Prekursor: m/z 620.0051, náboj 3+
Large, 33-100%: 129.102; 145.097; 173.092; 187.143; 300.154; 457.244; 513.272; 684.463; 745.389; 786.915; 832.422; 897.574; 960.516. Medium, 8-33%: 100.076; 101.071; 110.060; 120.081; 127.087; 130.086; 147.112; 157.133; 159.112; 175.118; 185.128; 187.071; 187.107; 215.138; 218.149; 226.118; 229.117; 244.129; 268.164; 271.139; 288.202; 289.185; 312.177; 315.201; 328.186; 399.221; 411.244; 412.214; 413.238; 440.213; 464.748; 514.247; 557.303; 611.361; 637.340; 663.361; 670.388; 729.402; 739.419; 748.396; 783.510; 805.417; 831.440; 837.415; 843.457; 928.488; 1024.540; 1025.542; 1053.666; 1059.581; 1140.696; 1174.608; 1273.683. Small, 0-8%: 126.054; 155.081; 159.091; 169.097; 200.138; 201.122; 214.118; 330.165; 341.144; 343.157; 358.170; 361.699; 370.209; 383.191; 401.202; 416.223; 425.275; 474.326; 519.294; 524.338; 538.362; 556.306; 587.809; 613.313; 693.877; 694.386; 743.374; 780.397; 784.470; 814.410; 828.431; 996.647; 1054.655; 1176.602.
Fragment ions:
147.112	y1
218.149	y2
289.185	y3
145.097	y3²⁺
519.294	y5
745.389	y7
832.422	y8
960.516	y9
1059.581	y10
1174.608	y11
587.809	y11²⁺
1273.683	y12
637.340	y12²⁺
693.877	y13²⁺
729.402	y14²⁺
786.915	y15²⁺
843.457	y16²⁺
173.092	b2
401.202	b4
129.102	y1-H2O
130.086	y1-NH3
200.138	y2-H2O
201.122	y2-NH3
814.410	y8-H2O
155.081	b2-H2O
268.164	b3-H2O
383.191	b4-H2O
300.154	int. IDA
315.201	int. VKS
328.186	int. LVD
330.165	int. TID
399.221	int. DALV
413.238	int. IDAL
Call: ATIDALVDVKSPEMVAAK - 0.99
Mods: none
Calculated mass: 1856.9918 Da
Matched intensity: 38%
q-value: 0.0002
Protein: Small ribosomal subunit protein uS5 (rpsE, Q9KP01)
Organism: Vibrio cholerae

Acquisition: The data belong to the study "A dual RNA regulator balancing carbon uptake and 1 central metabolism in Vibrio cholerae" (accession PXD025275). Biological source: Vibrio cholerae O1 biovar El Tor str. N16961. Sample conditions: material: cell lysate immunoprecipitate; genotype: wild type with SPA-tagged vcdP over-expression plasmid; treatment: anti-FLAG pull-down; medium: LB; time: mid-log phase. The protein sample was treated with trypsin for digestion. Mass spectrometer Q Exactive Plus, fragmentation HCD.